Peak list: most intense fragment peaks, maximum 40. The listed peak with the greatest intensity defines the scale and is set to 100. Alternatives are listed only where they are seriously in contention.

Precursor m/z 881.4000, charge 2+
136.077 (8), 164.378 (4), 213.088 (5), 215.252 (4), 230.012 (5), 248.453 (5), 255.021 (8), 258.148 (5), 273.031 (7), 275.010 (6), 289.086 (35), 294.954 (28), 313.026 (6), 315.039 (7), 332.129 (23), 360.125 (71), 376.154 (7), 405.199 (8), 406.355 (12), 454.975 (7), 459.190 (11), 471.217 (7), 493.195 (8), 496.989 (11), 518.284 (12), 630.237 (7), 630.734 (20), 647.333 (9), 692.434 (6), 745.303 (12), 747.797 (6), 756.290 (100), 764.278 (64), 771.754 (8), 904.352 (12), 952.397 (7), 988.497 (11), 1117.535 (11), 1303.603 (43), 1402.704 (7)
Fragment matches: y2-H2O 258.148; b2 289.086; a3 332.129; b3 360.125; y3 405.199; b4 459.190; y4 518.284; y5 647.333; b7-H2O 756.290; y8 988.497; y9 1117.535; y11 1303.603
Assignment: [Acetyl]-MDAVDAENQVELEEK, firm, 99%
Formula: C72H116N18O31S
Mass error: +4.5 ppm
From protein: Short coiled-coil protein (SCOC, Q9UIL1)
Stretches of unproven order: M1-D2, D5-A6, N8-V10, E13-K15

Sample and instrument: The biological material was derived from Homo sapiens. The fragmentation method was HCD.